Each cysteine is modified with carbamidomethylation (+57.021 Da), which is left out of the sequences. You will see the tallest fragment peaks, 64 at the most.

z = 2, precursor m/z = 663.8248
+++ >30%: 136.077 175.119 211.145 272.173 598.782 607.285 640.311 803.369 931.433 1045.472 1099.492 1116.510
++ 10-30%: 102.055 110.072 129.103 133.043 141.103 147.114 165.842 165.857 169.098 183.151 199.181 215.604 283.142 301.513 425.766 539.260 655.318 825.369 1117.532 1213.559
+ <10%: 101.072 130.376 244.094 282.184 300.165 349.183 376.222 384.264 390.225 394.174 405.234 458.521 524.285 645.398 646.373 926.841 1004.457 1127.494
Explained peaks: 175.119 -> y1; 349.183 -> y3; 539.260 -> y4; 640.311 -> y5; 803.369 -> y6; 931.433 -> y7; 1045.472 -> y8; 1116.510 -> y9; 1213.559 -> y10; 607.285 -> y10^2; 211.145 -> b2; 282.184 -> b3; 524.285 -> b5; 1099.492 -> y9-NH3; 183.151 -> a2; 655.318 -> parent-NH3^2; 141.103 -> internal PA-CO; 169.098 -> internal PA; 283.142 -> internal PAN; 101.072 -> imm(Q); 136.077 -> imm(Y)
Top candidate: LPANQYTW(kyn)SSR - high
Modified residues: oxidation to kynurenine on W8
Calculated monoisotopic mass: 1325.6364 Da
Error: -1.0 ppm
Bonds covered: 9 of 10

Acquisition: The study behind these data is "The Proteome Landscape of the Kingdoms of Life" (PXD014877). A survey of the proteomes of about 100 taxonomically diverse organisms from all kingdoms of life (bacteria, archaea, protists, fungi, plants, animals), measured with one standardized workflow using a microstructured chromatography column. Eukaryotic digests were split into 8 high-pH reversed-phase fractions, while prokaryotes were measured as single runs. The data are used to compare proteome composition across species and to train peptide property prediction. The proteins were cleaved with trypsin. Which instrument and fragmentation? Q Exactive and HCD.